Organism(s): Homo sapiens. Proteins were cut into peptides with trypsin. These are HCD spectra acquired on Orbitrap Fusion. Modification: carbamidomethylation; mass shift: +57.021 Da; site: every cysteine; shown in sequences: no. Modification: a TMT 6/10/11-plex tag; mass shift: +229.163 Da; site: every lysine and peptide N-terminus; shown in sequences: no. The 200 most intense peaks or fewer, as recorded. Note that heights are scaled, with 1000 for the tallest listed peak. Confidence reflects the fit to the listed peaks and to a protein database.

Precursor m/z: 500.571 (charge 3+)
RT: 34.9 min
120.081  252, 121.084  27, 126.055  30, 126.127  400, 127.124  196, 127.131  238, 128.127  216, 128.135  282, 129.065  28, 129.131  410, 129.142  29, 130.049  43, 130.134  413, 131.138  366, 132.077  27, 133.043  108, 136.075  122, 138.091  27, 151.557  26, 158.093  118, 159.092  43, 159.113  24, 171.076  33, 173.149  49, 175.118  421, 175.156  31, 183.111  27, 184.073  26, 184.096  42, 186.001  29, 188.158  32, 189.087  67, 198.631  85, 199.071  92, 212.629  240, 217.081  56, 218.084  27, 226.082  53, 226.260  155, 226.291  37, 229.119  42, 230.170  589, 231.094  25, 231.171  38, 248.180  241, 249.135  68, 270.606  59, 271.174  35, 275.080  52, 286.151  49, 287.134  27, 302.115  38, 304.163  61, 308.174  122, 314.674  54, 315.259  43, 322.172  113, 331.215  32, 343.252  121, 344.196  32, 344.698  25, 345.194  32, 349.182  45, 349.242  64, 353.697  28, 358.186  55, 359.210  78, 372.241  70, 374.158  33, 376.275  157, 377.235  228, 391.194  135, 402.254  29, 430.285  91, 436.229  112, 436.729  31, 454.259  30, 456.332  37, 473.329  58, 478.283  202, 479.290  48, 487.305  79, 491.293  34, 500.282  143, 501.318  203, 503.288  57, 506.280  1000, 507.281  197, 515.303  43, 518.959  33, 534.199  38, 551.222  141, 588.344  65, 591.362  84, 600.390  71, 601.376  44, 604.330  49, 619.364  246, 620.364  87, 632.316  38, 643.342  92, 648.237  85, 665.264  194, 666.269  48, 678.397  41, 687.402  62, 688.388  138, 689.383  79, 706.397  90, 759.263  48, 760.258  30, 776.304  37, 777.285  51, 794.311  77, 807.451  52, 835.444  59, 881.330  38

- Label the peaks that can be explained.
  175.12: y1 +R | 304.16: y2 +E | 391.19: y3 +S | 551.22: y4 +C | 665.26: y5 +N | 794.31: y6 +E | 881.33: y7 +S | 377.24: b1 +F | 506.28: b2 +E | 619.36: b3 +L | 706.40: b4 +S | 835.44: b5 +E | 158.09: y1-NH3 | 286.15: y2-H2O | 287.13: y2-NH3 | 534.20: y4-NH3 | 648.24: y5-NH3 | 776.30: y6-H2O | 777.29: y6-NH3 | 688.39: b4-H2O | 349.24: a1 | 478.28: a2 | 591.36: a3 | 678.40: a4 | 189.09: int. SE-CO | 199.07: int. SE-H2O | 217.08: int. SE | 275.08: int. NC | 120.08: F immonium | 133.04: C(cam) immonium | 230.17: cleaved tag | 126.13: reporter ion | 127.12: reporter ion | 127.13: reporter ion | 128.13: reporter ion | 128.14: reporter ion | 129.13: reporter ion | 129.14: reporter ion | 130.13: reporter ion | 131.14: reporter ion | 121.08: F immonium+i | 231.17: cleaved tag+i | 479.29: a2+i | 507.28: b2+i | 620.36: b3+i | 666.27: y5+i

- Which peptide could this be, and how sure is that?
  FELSENCSER
Confidence in the match: 0.99

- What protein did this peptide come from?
  Dynactin subunit 1 (DCTN1, Q14203), residues 630 to 639.

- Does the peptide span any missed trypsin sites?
  The peptide contains none.

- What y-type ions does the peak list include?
  y1, y2, y3, y4, y5, y6 and y7.